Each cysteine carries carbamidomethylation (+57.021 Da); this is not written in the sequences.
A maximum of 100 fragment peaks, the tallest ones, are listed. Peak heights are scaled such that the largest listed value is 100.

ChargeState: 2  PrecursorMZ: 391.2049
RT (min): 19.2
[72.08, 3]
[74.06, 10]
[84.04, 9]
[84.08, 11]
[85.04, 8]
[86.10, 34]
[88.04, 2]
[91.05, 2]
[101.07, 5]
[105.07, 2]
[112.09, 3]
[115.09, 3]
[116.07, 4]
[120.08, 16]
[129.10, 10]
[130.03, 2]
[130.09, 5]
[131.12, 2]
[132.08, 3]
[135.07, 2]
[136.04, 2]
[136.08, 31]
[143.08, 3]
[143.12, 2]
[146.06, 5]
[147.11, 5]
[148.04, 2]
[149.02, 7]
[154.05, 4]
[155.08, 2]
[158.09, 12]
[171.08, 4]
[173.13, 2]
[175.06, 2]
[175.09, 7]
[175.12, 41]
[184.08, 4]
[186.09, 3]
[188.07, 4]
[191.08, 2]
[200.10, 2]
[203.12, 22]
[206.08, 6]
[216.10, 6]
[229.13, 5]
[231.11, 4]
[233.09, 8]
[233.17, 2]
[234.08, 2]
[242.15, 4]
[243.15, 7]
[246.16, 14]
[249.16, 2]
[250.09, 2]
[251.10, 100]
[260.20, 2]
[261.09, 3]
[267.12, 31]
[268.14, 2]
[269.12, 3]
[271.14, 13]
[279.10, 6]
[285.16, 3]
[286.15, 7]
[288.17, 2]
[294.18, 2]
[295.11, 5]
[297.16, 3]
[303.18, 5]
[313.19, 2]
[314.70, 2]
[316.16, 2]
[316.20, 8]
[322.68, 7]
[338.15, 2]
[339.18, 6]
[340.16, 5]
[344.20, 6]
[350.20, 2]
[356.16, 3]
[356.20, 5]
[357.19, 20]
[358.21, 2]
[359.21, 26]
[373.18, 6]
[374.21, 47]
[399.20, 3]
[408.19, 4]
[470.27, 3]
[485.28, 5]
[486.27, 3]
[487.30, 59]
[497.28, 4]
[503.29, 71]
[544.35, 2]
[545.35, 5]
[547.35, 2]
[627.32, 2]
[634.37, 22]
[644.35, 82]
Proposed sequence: no peptide assigned
Observed mass: 780.395 Da

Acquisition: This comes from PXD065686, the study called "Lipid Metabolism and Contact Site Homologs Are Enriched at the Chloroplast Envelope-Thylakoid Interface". In terms of species, the sample is from Lathyrus oleraceus. Experimental condition: material: chloroplast membrane fraction; extract: sucrose gradient membrane fraction, in-gel tryptic digest. Protein digestion was performed with trypsin. Instrument of acquisition: Orbitrap Eclipse.